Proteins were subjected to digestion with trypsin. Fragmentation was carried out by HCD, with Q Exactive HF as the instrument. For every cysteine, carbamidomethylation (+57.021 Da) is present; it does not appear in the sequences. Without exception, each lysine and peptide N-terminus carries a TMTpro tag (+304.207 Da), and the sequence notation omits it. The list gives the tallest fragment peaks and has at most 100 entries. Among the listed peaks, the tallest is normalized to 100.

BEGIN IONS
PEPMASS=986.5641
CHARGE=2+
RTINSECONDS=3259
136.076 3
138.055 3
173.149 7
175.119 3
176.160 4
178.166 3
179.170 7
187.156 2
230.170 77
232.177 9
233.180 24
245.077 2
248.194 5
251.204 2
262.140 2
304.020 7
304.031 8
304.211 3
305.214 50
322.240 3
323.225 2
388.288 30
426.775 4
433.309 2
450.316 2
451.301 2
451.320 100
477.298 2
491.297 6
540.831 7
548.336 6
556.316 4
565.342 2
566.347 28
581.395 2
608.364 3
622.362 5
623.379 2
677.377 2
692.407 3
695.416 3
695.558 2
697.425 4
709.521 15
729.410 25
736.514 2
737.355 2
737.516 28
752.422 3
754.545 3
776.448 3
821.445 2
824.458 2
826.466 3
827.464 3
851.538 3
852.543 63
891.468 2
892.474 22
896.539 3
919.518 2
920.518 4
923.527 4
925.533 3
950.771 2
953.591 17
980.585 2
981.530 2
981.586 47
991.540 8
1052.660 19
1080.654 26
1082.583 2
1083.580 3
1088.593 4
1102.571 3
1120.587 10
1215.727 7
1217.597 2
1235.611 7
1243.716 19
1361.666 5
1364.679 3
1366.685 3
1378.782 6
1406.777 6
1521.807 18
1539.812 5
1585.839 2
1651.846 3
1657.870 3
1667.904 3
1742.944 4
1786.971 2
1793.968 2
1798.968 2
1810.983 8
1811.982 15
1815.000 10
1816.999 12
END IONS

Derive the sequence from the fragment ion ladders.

The precursor sits at m/z 986.5641 with charge 2+, so the neutral mass is 1971.114 Da.

From a start of water plus a proton (19.018), the y ions read from the C-terminal end:
y1 451.320: +432.302 = K(+304.21)
y2 566.347: +115.027 = D
y3 729.410: +163.063 = Y
y4 892.474: +163.064 = Y
y5 991.540: +99.066 = V
y6 1120.587: +129.047 = E
y7 1235.611: +115.024 = D
From the last y ion to the intact peptide (MH+): 736.51 = K(+304.21) with the terminal +304.21

We read the b series from the N-terminus, starting from a proton (1.007):
b1 737.516: +736.509 = K(+304.21) with the terminal +304.21
b2 852.543: +115.027 = D
b3 981.586: +129.043 = E
b4 1080.654: +99.068 = V
b5 1243.716: +163.062 = Y
b6 1406.777: +163.061 = Y
b7 1521.807: +115.030 = D
The whole peptide (MH+ - H2O) lies 432.30 above the last b ion, matching K(+304.21)

For the matched peptide, KDEVYYDK, the calculated mass is 1971.113 Da.

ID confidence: 99%
Peak identities:
| m/z | ion |
|---|---|
| 136.076 | immonium Y |
| 245.077 | internal DE |
| 305.214 | intact tag |
| 433.309 | y1-H2O |
| 451.320 | y1 |
| 540.831 | b4++ |
| 548.336 | y2-H2O |
| 566.347 | y2 |
| 622.362 | b5++ |
| 709.521 | a1 |
| 729.410 | y3 |
| 737.516 | b1 |
| 852.543 | b2 |
| 892.474 | y4 |
| 953.591 | a3 |
| 981.586 | b3 |
| 991.540 | y5 |
| 1052.660 | a4 |
| 1080.654 | b4 |
| 1102.571 | y6-H2O |
| 1120.587 | y6 |
| 1215.727 | a5 |
| 1217.597 | y7-H2O |
| 1235.611 | y7 |
| 1243.716 | b5 |
| 1378.782 | a6 |
| 1406.777 | b6 |
| 1521.807 | b7 |